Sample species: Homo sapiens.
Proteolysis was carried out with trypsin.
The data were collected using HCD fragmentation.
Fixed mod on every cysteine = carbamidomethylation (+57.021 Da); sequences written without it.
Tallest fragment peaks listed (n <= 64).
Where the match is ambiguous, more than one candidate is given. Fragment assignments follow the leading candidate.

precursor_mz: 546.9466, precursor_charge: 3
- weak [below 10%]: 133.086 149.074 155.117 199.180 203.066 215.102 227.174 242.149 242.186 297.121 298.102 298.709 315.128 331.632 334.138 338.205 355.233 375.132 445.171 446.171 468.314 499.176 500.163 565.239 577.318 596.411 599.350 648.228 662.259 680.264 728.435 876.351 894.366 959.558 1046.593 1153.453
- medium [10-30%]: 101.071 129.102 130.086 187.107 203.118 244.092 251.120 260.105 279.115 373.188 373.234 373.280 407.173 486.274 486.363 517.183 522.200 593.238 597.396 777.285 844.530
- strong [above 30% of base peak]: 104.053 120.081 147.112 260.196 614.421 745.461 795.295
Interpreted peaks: 147.112 y1 +K, 260.196 y2 +L, 373.280 y3 +L, 486.363 y4 +L, 614.421 y5 +Q, 745.461 y6 +M, 373.234 y6++, 844.530 y7 +V, 959.558 y8 +D, 1046.593 y9 +S, 279.115 b2 +FM, 407.173 b3 +Q, 522.200 b4 +D, 593.238 b5 +A, 680.264 b6 +S, 795.295 b7 +D, 894.366 b8 +V, 1153.453 b10 +MQ, 129.102 y1-H2O, 130.086 y1-NH3, 242.186 y2-H2O, 597.396 y5-NH3, 728.435 y6-NH3, 662.259 b6-H2O, 777.285 b7-H2O, 876.351 b8-H2O, 251.120 a2, 565.239 a5, 187.107 internal DV-CO, 199.180 internal LL-CO, 203.066 internal SD, 215.102 internal DV, 227.174 internal LL, 242.149 internal QL, 244.092 internal QD, 260.105 internal MQ, 315.128 internal QDA, 355.233 internal QLL, 373.188 internal MQL, 375.132 internal MQD, 446.171 internal MQDA, 468.314 internal QLLL, 486.274 internal MQLL, 101.071 imm. Q, 104.053 imm. M, 120.081 imm. F
Best match: FMQDASDVMQLLLK, 80% / FMQDASN[+0.9840]VMQLLLK, 10%
The fragments do not clearly separate these candidates.